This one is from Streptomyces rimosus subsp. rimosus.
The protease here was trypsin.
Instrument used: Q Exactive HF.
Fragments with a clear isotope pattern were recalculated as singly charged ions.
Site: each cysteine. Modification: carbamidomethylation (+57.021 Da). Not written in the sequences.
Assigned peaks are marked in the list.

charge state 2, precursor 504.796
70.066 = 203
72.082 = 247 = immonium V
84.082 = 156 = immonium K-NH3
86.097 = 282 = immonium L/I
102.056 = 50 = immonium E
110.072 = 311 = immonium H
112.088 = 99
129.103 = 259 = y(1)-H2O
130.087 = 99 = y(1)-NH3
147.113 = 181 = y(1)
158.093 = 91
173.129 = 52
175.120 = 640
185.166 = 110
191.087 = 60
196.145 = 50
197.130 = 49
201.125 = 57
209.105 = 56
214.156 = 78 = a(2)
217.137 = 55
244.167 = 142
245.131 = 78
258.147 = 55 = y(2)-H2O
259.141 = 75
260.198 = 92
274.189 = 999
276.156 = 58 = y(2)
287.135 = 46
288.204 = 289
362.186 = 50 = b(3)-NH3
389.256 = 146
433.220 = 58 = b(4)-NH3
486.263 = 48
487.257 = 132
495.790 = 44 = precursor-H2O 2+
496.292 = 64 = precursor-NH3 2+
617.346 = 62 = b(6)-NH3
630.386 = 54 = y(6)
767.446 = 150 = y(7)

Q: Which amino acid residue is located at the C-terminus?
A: Lysine (K).

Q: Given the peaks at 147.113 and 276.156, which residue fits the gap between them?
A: gap=129.043; residue=glutamate (E); residue mass=129.043

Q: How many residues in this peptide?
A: A total of 9 residues.

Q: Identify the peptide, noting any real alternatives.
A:
1) QLHALAVEK, 99%

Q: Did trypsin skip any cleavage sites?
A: None present.

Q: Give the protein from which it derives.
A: GDP-mannose-dependent alpha-(1-6)-phosphatidylinositol monomannoside mannosyltransferase (pimB, A0ABY3Z943), residues 244 to 252.

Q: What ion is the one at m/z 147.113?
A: That's y(1) at m/z 147.113, in other words the last residue (K), charge 1+.